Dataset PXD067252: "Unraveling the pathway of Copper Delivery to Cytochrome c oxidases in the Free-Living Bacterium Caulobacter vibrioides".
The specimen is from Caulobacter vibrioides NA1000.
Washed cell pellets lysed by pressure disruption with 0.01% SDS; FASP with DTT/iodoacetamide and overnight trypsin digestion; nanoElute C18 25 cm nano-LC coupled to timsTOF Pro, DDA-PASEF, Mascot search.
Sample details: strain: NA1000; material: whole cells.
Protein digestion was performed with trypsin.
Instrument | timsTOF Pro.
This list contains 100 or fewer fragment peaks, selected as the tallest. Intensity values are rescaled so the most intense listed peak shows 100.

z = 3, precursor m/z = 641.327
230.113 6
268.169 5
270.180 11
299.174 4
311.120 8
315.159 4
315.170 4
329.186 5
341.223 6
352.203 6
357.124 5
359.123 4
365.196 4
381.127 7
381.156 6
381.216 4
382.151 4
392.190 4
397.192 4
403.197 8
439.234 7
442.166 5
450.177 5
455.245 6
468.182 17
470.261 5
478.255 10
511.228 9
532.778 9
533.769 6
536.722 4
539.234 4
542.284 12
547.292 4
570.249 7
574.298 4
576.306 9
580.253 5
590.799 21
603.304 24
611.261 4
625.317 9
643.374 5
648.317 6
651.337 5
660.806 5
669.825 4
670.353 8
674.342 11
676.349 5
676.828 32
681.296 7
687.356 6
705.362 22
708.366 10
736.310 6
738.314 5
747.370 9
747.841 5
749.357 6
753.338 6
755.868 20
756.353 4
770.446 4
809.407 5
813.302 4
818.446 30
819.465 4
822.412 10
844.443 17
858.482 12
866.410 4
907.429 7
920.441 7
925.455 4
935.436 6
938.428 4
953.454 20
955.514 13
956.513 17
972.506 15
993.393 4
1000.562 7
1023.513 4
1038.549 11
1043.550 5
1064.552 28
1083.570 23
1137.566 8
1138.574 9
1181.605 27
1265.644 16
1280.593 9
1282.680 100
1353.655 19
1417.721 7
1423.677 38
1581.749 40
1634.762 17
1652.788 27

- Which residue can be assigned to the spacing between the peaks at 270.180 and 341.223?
  A difference of 71.043 is observed; it matches alanine (A), residue mass 71.037.

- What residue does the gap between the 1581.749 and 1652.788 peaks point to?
  With a residue mass of 71.037, alanine (A) matches the gap of 71.039.

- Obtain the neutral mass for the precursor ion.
  Computed: 1920.959 Da. Method: (m/z − 1.00728) × 3.

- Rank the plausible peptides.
  #1 GVIAASAGN[+0.9840]HAQGLAYHGAR [0.99]

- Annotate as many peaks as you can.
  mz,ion
230.113,int. AAS
270.180,b3
299.174,int. QGL
341.223,b4
381.156,int. AGN[+0.9840]H
590.799,y11++
603.304,y5
648.317,y12++
651.337,b15-H2O++
674.342,y6
676.828,y13++
755.868,y15++
844.443,y8
972.506,y9
1043.550,y10
1423.677,y14
1581.749,y16
1634.762,y17-H2O
1652.788,y17

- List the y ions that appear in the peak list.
  y5, y6, y8, y9, y10, y11, y12, y13, y14, y15, y16 and y17.

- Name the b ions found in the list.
  b3 and b4.

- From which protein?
  L-threonine dehydratase catabolic TdcB (CCNA_03750, A0A0H3CE74), residues 71 to 90.